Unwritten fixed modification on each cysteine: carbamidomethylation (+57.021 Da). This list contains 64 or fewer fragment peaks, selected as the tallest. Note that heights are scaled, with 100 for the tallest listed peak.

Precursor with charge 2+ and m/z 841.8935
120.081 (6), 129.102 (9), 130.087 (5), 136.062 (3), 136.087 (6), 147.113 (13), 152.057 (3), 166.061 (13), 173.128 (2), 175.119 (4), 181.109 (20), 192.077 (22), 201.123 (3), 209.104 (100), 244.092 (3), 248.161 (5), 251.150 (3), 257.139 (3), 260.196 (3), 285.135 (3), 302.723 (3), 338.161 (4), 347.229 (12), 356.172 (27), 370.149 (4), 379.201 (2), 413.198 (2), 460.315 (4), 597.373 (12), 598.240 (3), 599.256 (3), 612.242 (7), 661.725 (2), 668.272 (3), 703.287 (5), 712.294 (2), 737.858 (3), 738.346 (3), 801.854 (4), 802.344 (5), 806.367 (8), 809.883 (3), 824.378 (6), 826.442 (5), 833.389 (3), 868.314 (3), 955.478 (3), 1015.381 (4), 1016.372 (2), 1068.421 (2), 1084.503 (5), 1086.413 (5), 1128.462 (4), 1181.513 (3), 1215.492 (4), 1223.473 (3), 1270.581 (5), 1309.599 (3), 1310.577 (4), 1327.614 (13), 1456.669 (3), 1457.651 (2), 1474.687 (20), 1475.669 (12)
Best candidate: AHFGGEEEGGDHLSIK [confident, 99%]
Mods: none; Precursor error: +1.7 ppm; Share of listed intensity explained: 72%; Bonds covered: 12 of 15; Protein's organism: Caenorhabditis elegans; Observed mass: 1681.772 Da; Stretches of unproven order: G5-E6, G9-D11
Peaks accounted for: 209.104: b2; 356.172: b3; 181.109: a2; 1474.687: y14; 1327.614: y13; 147.113: y1; 597.373: y5; 347.229: y3; 129.102: y1-H2O; 806.367: y15^2+; 612.242: b12^2+; 120.081: imm. F; 130.087: y1-NH3; 1086.413: b11; 826.442: y8; 1270.581: y12; 703.287: b14-H2O^2+; 338.161: b3-H2O; 1310.577: y13-NH3; 460.315: y4; 955.478: y9; 285.135: int(HF); 260.196: y2; 257.139: int(HF-CO); 599.256: b6; 1223.473: b12; 251.150: int(HL); 1309.599: y13-H2O; 833.389: precursor-NH3^2+; 201.123: int(LS); 244.092: int(GGE); 737.858: y14^2+; 1456.669: y14-H2O; 712.294: b14^2+; 1068.421: b11-H2O; 173.128: int(LS-CO); 1457.651: y14-NH3; 413.198: b4

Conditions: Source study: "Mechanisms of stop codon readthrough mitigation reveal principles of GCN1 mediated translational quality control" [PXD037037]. The study covers Caenorhabditis elegans and Homo sapiens. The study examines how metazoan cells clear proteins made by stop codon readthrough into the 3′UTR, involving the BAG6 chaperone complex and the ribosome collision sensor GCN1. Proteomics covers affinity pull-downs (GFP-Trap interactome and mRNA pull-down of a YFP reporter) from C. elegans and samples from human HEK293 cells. The proteins were cleaved with trypsin. The instrument in this experiment was Q Exactive HF; ions were fragmented by HCD.